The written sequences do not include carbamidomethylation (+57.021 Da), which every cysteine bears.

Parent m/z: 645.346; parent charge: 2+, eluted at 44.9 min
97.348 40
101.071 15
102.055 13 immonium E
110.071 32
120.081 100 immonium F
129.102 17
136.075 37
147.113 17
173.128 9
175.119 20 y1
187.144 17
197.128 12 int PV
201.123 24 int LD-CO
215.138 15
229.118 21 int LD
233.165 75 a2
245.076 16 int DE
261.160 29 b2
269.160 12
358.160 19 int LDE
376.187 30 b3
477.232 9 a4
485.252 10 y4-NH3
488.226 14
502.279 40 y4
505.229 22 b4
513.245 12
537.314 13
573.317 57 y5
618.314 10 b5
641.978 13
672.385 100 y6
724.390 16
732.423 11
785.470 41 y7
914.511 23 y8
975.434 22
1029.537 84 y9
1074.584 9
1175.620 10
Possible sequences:
1) FLDEIVAPVMR	very likely, 90%
Mods: none
Chemical formula: C59H96N14O16S
Calculated monoisotopic mass: 1288.6849 Da
Protein: Prenylcysteine oxidase 1 (PCYOX1, A0A8C0QQV5)
Position in protein: 212-222

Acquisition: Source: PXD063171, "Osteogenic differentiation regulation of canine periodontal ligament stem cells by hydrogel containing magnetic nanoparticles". The sample comes from Canis lupus lupus. Recorded for this sample: material: periodontal ligament stem cells. Proteolysis: trypsin. Measurements were performed with Q Exactive as the instrument.